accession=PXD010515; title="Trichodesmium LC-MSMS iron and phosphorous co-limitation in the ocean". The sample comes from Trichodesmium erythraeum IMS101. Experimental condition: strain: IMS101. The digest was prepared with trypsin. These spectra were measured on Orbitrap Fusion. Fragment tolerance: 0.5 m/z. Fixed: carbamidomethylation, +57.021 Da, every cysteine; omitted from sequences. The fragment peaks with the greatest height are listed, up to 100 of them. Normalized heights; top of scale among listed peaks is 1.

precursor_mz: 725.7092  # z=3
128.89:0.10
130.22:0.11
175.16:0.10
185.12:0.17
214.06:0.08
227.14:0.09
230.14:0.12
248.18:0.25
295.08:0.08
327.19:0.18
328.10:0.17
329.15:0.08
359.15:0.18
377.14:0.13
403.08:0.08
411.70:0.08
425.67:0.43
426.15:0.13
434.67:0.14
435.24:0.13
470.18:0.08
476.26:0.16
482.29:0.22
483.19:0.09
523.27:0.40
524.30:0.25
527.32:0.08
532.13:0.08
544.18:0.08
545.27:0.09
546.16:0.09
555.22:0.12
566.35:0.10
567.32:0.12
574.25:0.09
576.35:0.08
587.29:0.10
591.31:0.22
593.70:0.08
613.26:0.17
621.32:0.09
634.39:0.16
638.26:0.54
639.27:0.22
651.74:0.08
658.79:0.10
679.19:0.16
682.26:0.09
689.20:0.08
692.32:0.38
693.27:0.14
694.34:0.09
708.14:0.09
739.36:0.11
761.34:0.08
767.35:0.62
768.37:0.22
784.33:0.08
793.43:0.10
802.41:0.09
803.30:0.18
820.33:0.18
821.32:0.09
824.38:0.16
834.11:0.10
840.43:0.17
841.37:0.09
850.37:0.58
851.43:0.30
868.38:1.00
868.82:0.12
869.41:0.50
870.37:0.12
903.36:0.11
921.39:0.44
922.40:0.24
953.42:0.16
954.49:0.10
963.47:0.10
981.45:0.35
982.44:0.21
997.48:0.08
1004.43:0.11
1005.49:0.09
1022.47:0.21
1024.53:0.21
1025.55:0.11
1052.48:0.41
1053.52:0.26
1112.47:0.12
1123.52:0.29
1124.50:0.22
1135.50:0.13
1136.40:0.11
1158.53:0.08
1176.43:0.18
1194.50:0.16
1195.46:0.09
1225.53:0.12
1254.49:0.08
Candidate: RGIPVDETLATTTQTDVETK 99%
Modified residues: none | Bond coverage: 16 of 19 | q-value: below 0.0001 | Taxon: Trichodesmium erythraeum
Annotation: 248.18 y2; 377.14 y3; 476.26 y4; 591.31 y5; 692.32 y6; 820.33 y7; 921.39 y8; 1022.47 y9; 1123.52 y10; 1194.50 y11; 214.06 b2; 327.19 b3; 523.27 b5; 638.26 b6; 767.35 b7; 868.38 b8; 434.67 b8++; 1052.48 b10; 230.14 y2-H2O; 359.15 y3-H2O; 574.25 y5-NH3; 803.30 y7-NH3; 903.36 y8-H2O; 1004.43 y9-H2O; 621.32 b6-NH3; 963.47 b9-H2O; 739.36 a7; 840.43 a8; 850.37 b16++ or b8-H2O; 981.45 b9 or y18++; 639.27 b6 isotope; 693.27 y6 isotope; 768.37 b7 isotope; 821.32 y7 isotope; 922.40 y8 isotope; 1053.52 b10 isotope; 1124.50 y10 isotope; 1195.46 y11 isotope